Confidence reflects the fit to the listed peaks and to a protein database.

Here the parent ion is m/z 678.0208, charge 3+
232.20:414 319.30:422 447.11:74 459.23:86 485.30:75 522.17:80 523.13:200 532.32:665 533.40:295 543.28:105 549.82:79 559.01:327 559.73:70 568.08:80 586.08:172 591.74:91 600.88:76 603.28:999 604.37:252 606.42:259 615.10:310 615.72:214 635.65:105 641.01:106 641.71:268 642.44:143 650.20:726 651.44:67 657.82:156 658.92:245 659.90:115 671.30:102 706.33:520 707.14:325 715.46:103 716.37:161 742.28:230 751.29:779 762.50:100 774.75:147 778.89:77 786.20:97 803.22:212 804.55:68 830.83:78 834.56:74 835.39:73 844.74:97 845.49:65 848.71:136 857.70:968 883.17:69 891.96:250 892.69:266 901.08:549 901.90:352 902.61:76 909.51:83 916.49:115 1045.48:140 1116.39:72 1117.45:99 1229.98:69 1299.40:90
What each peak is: 232.20: y2, 319.30: y3, 459.23: y9^2+, 485.30: y10-18^2+, 523.13: b9^2+, 532.32: y5, 533.40: y5 M+1, 543.28: b5, 549.82: b10-18^2+, 559.01: b10^2+, 559.73: y11^2+, 603.28: y6, 604.37: y6 M+1, 606.42: b11-18^2+, 615.10: b11^2+, 650.20: b12-18^2+, 658.92: b12^2+, 671.30: b6, 706.33: b13-18^2+, 715.46: b13^2+, 716.37: y7, 751.29: b14^2+, 803.22: y8, 848.71: b16-18^2+, 857.70: b16^2+, 891.96: b17-18^2+, 901.08: b17^2+, 909.51: y17^2+, 916.49: y9, 1045.48: b9, 1116.39: b10
Assignment: TLLNTQENMALSLANVSGR [near certain, 99%]
Elemental formula: C84H146N26O30S | Calculated monoisotopic mass: 2031.0419 Da | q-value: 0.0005 | Protein's organism: Mus musculus | Measured neutral mass: 2031.041 Da | Residues the ladder does not order: T1-L2, L3-T5, E7-N8, N15-V16, G18-R19

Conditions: The study covers Homo sapiens and Mus musculus. Conditions of this sample: material: sorted blood reticulocytes; method: TMT multiplexed, SPS-MS3 with FAIMS; fraction: BPRP fraction 02. The protease used was trypsin. The fragmentation method was CID. The fragment scans are low resolution (about ±0.5 m/z).